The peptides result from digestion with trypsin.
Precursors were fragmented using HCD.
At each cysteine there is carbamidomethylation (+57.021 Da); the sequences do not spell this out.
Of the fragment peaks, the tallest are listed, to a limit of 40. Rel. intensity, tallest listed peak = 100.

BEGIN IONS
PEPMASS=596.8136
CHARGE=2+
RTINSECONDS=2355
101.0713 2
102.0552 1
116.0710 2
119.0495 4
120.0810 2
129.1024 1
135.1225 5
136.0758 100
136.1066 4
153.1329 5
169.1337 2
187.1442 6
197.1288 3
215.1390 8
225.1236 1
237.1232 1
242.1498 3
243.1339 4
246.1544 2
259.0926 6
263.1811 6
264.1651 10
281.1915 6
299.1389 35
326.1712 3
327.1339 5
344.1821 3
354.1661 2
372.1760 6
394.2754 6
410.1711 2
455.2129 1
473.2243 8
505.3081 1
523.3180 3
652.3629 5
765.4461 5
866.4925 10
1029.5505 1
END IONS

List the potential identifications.
YYTLEEIQK[Label:13C(6)] (prob. 99%)

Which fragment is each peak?
101.0713  Q immonium
102.0552  E immonium
135.1225  y1-H2O
136.0758  Y immonium
136.1066  y1-NH3
153.1329  y1
187.1442  int. TL-CO
197.1288  int. TL-H2O
215.1390  int. TL
225.1236  int. LE-H2O
242.1498  int. IQ
243.1339  int. LE
259.0926  int. EE
263.1811  y2-H2O
264.1651  y2-NH3
281.1915  y2
299.1389  a2
326.1712  int. TLE-H2O
327.1339  b2
344.1821  int. TLE
354.1661  int. LEE-H2O
372.1760  int. LEE
394.2754  y3
410.1711  b3-H2O
473.2243  int. TLEE
505.3081  y4-H2O
523.3180  y4
652.3629  y5
765.4461  y6
866.4925  y7
1029.5505  y8